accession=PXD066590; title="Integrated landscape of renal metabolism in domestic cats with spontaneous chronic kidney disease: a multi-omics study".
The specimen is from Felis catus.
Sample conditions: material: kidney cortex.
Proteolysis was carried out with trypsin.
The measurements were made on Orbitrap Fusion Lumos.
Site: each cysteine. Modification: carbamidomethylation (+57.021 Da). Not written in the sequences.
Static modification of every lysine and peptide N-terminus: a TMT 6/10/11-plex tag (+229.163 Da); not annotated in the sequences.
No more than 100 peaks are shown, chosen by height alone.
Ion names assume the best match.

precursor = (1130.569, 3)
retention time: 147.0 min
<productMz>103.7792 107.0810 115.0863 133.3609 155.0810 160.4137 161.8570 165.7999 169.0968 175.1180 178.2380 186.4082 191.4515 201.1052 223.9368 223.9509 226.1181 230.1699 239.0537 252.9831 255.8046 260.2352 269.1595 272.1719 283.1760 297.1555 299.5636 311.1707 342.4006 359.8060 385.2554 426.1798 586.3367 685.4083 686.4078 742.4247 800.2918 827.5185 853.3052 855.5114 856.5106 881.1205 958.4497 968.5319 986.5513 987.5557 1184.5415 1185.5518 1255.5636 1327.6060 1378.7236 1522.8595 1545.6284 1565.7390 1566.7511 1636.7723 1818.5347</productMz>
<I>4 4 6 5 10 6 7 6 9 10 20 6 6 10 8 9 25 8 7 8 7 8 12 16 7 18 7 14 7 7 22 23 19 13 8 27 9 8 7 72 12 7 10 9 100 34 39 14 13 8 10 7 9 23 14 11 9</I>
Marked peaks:
175.1180  y1
272.1719  y2
385.2554  y3
958.4497  y8
1184.5415  y10
1255.5636  y11
1565.7390  y15
1636.7723  y16
586.3367  b3
685.4083  b4
742.4247  b5
855.5114  b6
986.5513  b7
968.5319  b7-H2O
827.5185  a6
155.0810  int PG
169.0968  int AP
226.1181  int PGA
297.1555  int PGAA
311.1707  int AAPA
230.1699  tag ion
686.4078  b4 isotope
856.5106  b6 isotope
987.5557  b7 isotope
1185.5518  y10 isotope
1566.7511  y15 isotope
Best match: IQDVGLMPMGGTVPGAAPAAAAPEEAEEDIPR (0.90)
Monoisotopic mass: 3388.6846 Da; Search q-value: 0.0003; Precursor neutral mass: 3388.685 Da